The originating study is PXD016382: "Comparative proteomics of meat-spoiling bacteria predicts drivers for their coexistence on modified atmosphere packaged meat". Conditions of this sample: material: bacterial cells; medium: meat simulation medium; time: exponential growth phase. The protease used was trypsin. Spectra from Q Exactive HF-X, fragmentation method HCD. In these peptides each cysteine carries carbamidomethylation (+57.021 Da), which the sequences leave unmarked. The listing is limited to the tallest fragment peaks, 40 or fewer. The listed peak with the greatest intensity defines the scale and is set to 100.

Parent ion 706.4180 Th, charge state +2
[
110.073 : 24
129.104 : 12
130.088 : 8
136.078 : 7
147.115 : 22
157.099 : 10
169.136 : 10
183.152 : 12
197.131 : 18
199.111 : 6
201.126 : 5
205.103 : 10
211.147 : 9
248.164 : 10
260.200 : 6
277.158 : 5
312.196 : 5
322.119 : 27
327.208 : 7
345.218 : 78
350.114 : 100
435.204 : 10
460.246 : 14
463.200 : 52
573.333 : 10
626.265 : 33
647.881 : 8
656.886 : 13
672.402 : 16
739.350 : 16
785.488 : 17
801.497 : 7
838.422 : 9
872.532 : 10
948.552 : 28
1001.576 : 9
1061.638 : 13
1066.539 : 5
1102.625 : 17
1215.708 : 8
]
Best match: VPLTEASINNIIK (confident, 99%)
Modifications: none
Precursor mass error: +9.4 ppm
Matched intensity: 22%
Protein: TetR family transcriptional regulator (RAK27_01390, A0AAW9K1M7)
Taxon: Carnobacterium maltaromaticum
Neutral mass: 1410.821 Da
Marked peaks:
147.115 → y1 +K
260.200 → y2 +I
801.497 → y7
872.532 → y8 +A
1001.576 → y9 +E
1102.625 → y10 +T
1215.708 → y11 +L
656.886 → y12++ +P
197.131 → b2 +VP
129.104 → y1-H2O
130.088 → y1-NH3
647.881 → y12-H2O++
169.136 → a2